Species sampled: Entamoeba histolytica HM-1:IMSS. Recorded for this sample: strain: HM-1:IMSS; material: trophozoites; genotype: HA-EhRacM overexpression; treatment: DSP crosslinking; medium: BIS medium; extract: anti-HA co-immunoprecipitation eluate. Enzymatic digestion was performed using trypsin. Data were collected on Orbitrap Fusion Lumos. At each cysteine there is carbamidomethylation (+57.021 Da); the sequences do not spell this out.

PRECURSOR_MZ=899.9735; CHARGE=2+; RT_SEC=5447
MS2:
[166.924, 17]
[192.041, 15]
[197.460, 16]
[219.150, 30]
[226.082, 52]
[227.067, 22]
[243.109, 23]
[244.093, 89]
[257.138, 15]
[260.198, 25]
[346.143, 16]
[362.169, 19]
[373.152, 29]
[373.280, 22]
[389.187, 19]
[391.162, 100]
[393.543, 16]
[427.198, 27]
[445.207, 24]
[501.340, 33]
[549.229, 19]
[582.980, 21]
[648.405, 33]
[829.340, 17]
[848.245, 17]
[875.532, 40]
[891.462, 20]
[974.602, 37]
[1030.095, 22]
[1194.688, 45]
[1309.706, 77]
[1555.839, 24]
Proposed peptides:
  QDFVDGYVNLFQLLK (confidence 99%)
Calculated mass: 1797.9301 Da | Matched intensity: 68% | Backbone bonds with an ion: 10 of 14 | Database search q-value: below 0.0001 | Observed mass: 1797.932 Da
Assigned peaks:
m/z 226.082: b2-H2O
m/z 227.067: b2-NH3
m/z 244.093: b2
m/z 260.198: y2
m/z 362.169: int. DFV
m/z 373.152: b3-H2O
m/z 373.280: y3
m/z 391.162: b3
m/z 501.340: y4
m/z 648.405: y5
m/z 875.532: y7
m/z 891.462: parent-NH3²⁺
m/z 974.602: y8
m/z 1194.688: y10
m/z 1309.706: y11
m/z 1555.839: y13